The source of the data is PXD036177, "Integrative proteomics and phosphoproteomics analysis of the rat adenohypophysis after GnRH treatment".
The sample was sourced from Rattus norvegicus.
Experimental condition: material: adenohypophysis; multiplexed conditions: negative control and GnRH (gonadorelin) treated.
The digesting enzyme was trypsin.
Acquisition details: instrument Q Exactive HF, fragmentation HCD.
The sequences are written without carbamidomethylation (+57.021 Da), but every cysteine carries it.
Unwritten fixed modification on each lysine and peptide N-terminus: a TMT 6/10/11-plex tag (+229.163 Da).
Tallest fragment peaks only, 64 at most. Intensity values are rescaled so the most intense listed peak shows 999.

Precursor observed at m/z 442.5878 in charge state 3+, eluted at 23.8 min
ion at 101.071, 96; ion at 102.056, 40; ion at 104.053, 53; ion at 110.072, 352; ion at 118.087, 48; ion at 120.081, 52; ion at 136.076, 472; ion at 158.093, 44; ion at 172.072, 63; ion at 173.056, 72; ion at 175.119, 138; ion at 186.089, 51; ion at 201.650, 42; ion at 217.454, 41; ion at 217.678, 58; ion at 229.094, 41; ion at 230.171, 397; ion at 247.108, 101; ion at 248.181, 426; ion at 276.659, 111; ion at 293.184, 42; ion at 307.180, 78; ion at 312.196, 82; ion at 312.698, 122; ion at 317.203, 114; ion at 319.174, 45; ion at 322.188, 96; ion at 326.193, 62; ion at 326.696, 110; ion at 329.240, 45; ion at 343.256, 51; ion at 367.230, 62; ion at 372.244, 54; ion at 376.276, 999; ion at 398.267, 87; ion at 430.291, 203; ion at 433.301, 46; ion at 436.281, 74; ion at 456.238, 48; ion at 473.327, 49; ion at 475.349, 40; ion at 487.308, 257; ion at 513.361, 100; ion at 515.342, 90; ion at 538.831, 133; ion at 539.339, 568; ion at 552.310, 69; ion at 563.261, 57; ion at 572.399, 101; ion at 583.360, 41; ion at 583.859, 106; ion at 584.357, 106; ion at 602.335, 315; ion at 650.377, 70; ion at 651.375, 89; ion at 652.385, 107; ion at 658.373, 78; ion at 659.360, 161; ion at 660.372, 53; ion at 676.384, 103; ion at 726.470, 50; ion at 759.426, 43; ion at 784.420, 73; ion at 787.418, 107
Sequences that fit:
  SIGDGQYK (high, 99%)
Theoretical neutral mass: 1324.7393 Da
Intensity explained: 49%
Backbone bonds with an ion: 7 of 7
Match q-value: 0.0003
Organism: Rattus norvegicus
Fragment annotation: 101.07 (Q immonium) | 136.08 (Y immonium) | 158.09 (internal GQ-CO) | 173.06 (internal GD) | 186.09 (internal GQ) | 230.17 (intact tag) | 317.20 (b1) | 376.28 (y1) | 430.29 (b2) | 487.31 (b3) | 539.34 (y2) | 602.34 (b4) | 650.38 (y3-NH3) | 659.36 (b5) | 759.43 (a6) | 787.42 (b6)